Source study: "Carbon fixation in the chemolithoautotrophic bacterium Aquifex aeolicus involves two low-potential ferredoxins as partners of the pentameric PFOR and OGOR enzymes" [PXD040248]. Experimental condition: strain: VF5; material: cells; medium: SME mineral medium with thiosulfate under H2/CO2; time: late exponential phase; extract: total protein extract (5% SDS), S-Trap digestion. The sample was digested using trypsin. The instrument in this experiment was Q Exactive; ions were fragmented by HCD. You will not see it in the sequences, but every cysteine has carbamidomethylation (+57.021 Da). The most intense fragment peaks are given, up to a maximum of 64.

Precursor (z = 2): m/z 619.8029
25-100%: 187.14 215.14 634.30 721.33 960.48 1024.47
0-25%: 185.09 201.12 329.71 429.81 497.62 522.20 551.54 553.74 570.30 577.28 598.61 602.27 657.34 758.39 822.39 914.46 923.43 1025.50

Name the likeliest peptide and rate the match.
TITTTSGPGTM(ox)R (prob. 0.98)

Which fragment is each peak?
187.14: a2 | 215.14: b2 | 570.30: y6-CH4SO | 577.28: y5 | 634.30: y6 | 721.33: y7 | 923.43: y9 | 960.48: y10-CH4SO | 1024.47: y10

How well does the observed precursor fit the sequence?
By calculation the m/z is 619.8059, which means an error of -4.8 ppm.

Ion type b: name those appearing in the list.
b2.

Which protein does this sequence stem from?
Ferredoxin oxidoreductase alpha subunit (forA1, O67254), residues 104 to 115.